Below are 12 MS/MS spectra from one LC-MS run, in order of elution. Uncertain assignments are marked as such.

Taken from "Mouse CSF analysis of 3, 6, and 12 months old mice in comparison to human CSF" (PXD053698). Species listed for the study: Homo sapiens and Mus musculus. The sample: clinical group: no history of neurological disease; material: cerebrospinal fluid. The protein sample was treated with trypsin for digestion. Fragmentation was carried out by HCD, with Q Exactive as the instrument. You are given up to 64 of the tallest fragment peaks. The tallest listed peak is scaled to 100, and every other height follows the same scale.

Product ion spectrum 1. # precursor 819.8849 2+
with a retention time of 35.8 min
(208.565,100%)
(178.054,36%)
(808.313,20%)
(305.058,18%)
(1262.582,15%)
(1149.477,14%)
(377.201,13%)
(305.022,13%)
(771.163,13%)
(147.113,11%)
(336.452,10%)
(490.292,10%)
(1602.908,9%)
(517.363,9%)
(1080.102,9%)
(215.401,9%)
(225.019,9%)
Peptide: YERDEDNNLLTEK (90%)
Annotation:
y1: 147.113
y3: 377.201
y4: 490.292
b6: 808.313
b9: 1149.477
b10: 1262.582

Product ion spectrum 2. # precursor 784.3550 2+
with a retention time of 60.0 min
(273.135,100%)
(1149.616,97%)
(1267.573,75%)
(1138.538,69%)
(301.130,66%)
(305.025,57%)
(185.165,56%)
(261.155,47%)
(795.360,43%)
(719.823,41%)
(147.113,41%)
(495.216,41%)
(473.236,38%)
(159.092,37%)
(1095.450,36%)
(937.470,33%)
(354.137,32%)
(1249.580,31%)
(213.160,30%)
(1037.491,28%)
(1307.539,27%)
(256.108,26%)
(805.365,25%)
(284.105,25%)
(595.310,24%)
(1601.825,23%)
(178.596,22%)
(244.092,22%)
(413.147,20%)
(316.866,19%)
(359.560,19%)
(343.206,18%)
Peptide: NWETEITAQPDGGK with a sodium ion in place of a proton (+21.982 Da); the site is not settled (90%)
Annotation:
y1: 147.113
y3: 261.155
y5: 495.216
y8: 795.360
y10: 1037.491
y11: 1138.538
y12: 1267.573
b2: 301.130
b11: 1307.539
b2-NH3: 284.105
b3-NH3: 413.147
a2: 273.135
W immonium: 159.092

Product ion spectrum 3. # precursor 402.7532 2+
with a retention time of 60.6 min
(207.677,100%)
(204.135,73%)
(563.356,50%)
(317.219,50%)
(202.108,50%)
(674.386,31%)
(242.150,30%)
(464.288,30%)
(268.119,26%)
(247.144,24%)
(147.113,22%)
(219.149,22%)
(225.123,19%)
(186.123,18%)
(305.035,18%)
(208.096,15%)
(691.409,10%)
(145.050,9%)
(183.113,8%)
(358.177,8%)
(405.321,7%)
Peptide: LQVFLGK (99%)
Annotation:
y1: 147.113
y2: 204.135
y3: 317.219
y4: 464.288
y5: 563.356
y6: 691.409
b2: 242.150
y2-H2O: 186.123
y6-NH3: 674.386
b2-NH3: 225.123
VF-CO internal: 219.149
VF internal: 247.144

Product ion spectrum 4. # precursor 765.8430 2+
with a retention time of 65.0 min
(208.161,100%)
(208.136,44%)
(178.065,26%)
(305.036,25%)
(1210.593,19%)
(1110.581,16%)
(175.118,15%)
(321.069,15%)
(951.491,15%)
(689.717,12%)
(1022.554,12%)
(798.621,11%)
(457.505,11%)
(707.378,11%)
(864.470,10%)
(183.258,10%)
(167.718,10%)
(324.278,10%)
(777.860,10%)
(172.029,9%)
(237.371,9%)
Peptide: C[+57.0215]C[+57.0215]TSASPTVC[+57.0215]FLK (90%)
Annotation:
y7: 864.470
y8: 951.491
y9: 1022.554
y11: 1210.593
b2: 321.069

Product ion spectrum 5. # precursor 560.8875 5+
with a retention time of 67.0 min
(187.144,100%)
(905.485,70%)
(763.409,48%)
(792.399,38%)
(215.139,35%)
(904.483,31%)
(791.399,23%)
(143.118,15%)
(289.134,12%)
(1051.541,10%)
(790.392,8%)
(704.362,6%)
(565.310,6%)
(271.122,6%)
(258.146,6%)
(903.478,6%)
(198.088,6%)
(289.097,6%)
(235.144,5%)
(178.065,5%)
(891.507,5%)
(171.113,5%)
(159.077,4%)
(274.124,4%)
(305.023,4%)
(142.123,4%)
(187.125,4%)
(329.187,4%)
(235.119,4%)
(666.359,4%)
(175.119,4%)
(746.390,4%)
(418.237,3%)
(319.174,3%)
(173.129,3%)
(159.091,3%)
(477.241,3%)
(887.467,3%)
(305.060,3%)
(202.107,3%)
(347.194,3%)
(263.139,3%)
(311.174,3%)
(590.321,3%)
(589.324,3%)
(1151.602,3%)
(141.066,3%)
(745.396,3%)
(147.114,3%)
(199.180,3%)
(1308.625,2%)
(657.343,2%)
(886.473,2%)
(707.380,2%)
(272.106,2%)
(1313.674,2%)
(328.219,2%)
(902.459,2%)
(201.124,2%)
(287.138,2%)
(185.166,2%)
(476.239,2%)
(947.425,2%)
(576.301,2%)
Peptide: ASGLLC[+57.0215]QPHSHSLVYVC[+57.0215]KPTFVGSR (90%)
Annotation:
y1: 175.119
y3: 319.174
y4: 418.237
y5: 565.310
y6: 666.359
y7: 763.409
y8: 891.507
y9: 1051.541
y11: 1313.674
y11++: 657.343
b2: 159.077
b4: 329.187
y7-H2O: 745.396
y7-NH3: 746.390
b2-H2O: 141.066
b3-H2O: 198.088
b4-H2O: 311.174
SGL internal: 258.146

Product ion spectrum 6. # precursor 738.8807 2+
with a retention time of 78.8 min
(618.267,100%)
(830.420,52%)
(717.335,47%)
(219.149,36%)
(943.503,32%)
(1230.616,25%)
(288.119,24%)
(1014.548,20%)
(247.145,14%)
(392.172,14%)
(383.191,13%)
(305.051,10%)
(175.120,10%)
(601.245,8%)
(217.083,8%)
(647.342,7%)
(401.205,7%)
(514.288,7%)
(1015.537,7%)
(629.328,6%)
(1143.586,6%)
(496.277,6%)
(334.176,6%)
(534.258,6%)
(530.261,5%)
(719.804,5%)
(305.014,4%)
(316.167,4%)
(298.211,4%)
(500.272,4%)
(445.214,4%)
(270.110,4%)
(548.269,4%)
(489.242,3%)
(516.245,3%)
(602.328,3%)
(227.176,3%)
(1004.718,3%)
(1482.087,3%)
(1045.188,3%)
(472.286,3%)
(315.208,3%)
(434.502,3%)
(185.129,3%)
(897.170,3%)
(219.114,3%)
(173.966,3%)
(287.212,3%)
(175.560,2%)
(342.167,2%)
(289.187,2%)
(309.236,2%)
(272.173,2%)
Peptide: FVSEALLVPEGC[+57.0215]R (99%)
Annotation:
y1: 175.120
y3: 392.172
y5: 618.267
y6: 717.335
y7: 830.420
y8: 943.503
y9: 1014.548
y10: 1143.586
y11: 1230.616
b2: 247.145
b3: 334.176
b5: 534.258
b6: 647.342
y5-NH3: 601.245
b3-H2O: 316.167
b4-H2O: 445.214
b5-H2O: 516.245
b6-H2O: 629.328
a2: 219.149
AL internal: 185.129
SE internal: 217.083
LL internal: 227.176
SEA-H2O internal: 270.110
SEA internal: 288.119
ALL internal: 298.211
VPEG internal: 383.191
SEAL internal: 401.205

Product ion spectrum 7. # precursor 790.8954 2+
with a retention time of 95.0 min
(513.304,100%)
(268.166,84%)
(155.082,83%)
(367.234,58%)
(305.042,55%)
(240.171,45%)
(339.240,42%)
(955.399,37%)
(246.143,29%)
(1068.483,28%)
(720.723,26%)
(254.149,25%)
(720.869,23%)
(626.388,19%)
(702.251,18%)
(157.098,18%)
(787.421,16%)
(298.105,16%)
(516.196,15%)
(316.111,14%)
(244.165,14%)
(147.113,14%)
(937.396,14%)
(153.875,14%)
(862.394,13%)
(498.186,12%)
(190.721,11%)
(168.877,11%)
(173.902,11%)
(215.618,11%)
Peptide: EGEEADAPGVIPGIVGA (90%)
Annotation:
y3: 246.143
y6: 513.304
y7: 626.388
b3: 316.111
b5: 516.196
b7: 702.251
b10: 955.399
b11: 1068.483
b3-H2O: 298.105
b5-H2O: 498.186
b10-H2O: 937.396
PGV internal: 254.149
IPG internal: 268.166
PGVI internal: 367.234

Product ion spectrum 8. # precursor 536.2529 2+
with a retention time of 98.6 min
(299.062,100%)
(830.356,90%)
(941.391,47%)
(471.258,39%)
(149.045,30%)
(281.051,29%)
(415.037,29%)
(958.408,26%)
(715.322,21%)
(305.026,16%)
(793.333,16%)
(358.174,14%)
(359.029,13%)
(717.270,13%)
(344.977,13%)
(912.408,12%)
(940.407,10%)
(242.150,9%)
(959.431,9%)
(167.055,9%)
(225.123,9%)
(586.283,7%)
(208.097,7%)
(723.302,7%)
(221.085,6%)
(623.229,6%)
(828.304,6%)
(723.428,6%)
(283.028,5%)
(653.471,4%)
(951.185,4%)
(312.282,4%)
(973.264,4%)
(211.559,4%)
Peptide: LQDEDLGFL plus a sodium ion in place of a proton (+21.982 Da), site not determined (90%)
Annotation:
y5: 586.283
y6: 715.322
y7: 830.356
y8: 958.408
b2: 242.150
b5: 623.229
b7: 793.333
b8: 940.407
y8-NH3: 941.391
b2-NH3: 225.123
a8: 912.408

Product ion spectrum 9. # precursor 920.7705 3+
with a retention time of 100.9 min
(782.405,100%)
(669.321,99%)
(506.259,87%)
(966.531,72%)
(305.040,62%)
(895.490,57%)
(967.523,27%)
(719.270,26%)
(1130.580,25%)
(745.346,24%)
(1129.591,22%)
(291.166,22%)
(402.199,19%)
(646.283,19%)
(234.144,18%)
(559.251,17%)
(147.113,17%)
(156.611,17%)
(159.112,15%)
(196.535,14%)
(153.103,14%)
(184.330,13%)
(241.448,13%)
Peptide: GSTYSVSVVETDYDQYALLYSQGSK (90%)
Annotation:
y1: 147.113
y2: 234.144
y3: 291.166
y5: 506.259
y6: 669.321
y7: 782.405
y8: 895.490
y9: 966.531
y10: 1129.591
y4-NH3: 402.199

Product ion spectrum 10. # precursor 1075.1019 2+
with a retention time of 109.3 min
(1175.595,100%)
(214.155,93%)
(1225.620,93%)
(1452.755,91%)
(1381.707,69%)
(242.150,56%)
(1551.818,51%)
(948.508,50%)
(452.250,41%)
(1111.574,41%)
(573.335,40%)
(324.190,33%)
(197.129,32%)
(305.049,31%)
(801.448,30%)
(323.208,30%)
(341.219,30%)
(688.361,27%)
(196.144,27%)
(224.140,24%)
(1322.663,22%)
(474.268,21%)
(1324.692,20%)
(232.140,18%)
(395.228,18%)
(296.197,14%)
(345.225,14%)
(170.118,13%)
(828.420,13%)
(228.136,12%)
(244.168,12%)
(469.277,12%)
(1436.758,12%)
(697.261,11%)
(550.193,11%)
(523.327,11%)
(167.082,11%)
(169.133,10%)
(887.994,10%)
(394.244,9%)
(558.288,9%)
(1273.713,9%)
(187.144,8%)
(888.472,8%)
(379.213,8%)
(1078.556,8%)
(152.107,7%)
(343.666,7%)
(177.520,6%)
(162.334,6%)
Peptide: ARKQIVAGVNYFLDVELGR picked at isotope +1 (99%)
Annotation:
y2: 232.140
y3: 345.225
y4: 474.268
y5: 573.335
y6: 688.361
y7: 801.448
y8: 948.508
y9: 1111.574
y10: 1225.620
y11: 1324.692
y12: 1381.707
y13: 1452.755
y14: 1551.818
y16-NH3++: 888.472
QI-CO internal: 214.155
VAG internal: 228.136
QI internal: 242.150
QIV internal: 341.219

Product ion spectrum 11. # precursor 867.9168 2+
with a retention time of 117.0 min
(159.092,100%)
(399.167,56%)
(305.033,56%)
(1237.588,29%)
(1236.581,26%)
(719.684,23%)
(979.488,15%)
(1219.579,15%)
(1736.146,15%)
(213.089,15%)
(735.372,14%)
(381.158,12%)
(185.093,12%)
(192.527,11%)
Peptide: DPWVQELMSC[+57.0215]LDLK picked at isotope +1 (90%)
Annotation:
y6: 735.372
y8: 979.488
y10: 1236.581
b2: 213.089
b3: 399.167
y10-NH3: 1219.579
b3-H2O: 381.158
a2: 185.093
W immonium: 159.092
y10 13C: 1237.588

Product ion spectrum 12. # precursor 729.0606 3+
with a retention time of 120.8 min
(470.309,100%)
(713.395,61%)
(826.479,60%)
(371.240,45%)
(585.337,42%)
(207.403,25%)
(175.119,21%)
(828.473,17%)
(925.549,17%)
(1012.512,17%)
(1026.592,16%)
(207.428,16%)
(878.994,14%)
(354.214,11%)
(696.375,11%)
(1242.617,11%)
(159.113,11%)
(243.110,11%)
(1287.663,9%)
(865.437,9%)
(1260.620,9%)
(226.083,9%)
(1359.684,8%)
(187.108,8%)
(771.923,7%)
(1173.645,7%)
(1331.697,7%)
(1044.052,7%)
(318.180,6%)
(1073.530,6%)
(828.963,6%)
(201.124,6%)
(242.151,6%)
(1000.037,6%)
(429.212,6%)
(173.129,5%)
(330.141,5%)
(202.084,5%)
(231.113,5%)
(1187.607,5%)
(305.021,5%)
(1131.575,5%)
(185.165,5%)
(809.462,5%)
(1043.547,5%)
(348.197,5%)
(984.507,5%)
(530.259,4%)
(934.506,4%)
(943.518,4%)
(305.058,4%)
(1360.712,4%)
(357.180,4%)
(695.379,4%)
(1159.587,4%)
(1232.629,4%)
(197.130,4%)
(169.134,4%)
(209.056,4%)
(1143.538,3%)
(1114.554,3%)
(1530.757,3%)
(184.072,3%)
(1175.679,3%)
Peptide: none found